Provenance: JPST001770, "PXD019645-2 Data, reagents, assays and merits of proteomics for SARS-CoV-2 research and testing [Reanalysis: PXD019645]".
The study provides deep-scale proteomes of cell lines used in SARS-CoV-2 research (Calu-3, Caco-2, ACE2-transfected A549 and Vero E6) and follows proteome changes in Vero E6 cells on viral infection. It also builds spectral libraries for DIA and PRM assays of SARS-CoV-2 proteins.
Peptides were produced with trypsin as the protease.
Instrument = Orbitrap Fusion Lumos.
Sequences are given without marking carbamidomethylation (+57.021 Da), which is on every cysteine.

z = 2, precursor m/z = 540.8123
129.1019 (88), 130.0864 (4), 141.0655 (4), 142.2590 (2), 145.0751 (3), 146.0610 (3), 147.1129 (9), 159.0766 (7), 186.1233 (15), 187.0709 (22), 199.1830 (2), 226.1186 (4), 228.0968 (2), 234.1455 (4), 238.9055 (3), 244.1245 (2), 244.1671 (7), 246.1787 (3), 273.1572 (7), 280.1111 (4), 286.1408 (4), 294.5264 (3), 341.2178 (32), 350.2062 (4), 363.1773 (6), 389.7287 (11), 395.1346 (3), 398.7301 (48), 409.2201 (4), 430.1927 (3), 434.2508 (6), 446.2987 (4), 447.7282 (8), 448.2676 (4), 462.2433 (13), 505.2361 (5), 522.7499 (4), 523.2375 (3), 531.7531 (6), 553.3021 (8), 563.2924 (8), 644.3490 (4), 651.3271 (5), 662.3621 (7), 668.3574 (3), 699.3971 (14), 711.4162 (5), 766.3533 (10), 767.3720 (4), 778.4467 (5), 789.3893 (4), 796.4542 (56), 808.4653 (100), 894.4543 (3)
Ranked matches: {"KGSQKNPPPK": "50%", "GKSPAHLKDK": "5%", "anything else": "45%"}
More than one peptide fits the precursor and some of the fragments.
Measured neutral mass: 1079.610 Da
Identified fragments (first sequence): 808.4653 [y7], 129.1019 [y1-H2O], 341.2178 [y3], 186.1233 [b2], 147.1129 [y1], 244.1671 [y2], 273.1572 [b3], 130.0864 [y1-NH3]